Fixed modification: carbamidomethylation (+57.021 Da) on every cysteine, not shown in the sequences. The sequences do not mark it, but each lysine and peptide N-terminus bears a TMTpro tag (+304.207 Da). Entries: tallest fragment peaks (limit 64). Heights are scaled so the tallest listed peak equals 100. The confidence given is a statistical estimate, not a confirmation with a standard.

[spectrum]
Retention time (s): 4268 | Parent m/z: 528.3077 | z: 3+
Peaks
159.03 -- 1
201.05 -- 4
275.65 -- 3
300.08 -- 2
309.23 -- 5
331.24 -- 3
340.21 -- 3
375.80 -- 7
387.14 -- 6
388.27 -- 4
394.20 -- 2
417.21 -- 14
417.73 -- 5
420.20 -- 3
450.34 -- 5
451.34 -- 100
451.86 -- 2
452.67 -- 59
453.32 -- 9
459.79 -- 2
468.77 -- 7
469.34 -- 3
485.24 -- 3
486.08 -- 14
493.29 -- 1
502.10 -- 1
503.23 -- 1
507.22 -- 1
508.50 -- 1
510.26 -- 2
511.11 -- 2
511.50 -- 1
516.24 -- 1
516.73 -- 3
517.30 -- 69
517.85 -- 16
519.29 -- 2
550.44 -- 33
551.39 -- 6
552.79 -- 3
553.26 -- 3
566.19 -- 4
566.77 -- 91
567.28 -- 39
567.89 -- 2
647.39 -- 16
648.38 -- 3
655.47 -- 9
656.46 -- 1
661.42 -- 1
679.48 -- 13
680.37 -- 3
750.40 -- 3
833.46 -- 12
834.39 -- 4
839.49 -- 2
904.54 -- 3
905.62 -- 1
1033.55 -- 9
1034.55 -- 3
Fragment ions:
y1 +K	451.34
y2 +V	550.44
y3 +E	679.48
y3^2	340.21
y4 +A	750.40
y4^2	375.80
y5^2 +W	468.77
b3 +NEV	647.39
b4 +W	833.46
b4^2	417.21
b5 +A	904.54
b5^2	452.67
b6 +E	1033.55
b6^2	517.30
b7^2 +V	566.77
y5-H2O^2	459.79
y2 iso1	551.39
b3 iso1	648.38
y3 iso1	680.37
b4 iso1	834.39
b5 iso1	905.62
b6 iso1	1034.55
Sequence: NEVWAEVK (confidence 0.99)
Formula: C60[13C]14H117N13[15N]4O20
Error: +0.1 ppm
Matched intensity: 73%
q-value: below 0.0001
Protein: ABC-type xenobiotic transporter (KY5_2255, A0A291Q705)
Neutral mass: 1581.901 Da

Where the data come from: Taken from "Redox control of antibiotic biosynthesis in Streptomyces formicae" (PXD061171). Sample: Streptomyces formicae. Protein digestion was performed with trypsin. Peptides were fragmented with CID and the spectra were recorded on Orbitrap Eclipse. Fragment m/z values are accurate only to about 0.5.